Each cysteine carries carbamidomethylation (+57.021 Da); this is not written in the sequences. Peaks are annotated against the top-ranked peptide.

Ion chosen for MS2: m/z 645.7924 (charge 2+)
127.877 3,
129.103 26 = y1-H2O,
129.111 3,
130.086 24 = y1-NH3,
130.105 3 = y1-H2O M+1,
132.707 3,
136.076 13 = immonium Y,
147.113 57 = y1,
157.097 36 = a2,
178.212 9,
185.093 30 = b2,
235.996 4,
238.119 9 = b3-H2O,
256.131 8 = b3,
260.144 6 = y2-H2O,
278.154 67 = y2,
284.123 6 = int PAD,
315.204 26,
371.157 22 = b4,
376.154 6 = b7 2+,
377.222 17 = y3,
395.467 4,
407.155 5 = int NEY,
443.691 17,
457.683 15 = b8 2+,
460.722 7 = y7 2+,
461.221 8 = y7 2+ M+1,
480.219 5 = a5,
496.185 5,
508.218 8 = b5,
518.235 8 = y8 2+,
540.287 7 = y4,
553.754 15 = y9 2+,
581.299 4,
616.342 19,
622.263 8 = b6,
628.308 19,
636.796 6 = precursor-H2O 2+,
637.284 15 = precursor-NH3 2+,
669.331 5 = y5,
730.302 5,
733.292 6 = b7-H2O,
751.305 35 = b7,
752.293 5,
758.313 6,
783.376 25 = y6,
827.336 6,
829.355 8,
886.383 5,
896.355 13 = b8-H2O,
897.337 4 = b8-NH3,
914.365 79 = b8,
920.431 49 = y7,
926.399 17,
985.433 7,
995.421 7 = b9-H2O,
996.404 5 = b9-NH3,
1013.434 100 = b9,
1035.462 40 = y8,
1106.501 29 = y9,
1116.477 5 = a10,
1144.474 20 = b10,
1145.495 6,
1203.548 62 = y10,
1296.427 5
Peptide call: SPADHNEYVMK
Estimated confidence: 99%
Formula: C55H83N15O19S
Calculated mass: 1289.5710 Da
Precursor mass error: -0.6 ppm
Share of listed intensity explained: 83%
Protein: Exportin-2 (LOC113494292, A0A7E5VJ98)
Organism: Trichoplusia ni
Neutral mass: 1289.570 Da

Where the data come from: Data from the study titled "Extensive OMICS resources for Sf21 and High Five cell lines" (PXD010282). The study covers Spodoptera frugiperda and Trichoplusia ni. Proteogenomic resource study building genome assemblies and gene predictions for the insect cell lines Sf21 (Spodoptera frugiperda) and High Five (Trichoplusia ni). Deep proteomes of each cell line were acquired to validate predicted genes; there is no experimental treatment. Proteolytic enzyme: trypsin. Note that fragments of known charge are reported as if singly charged.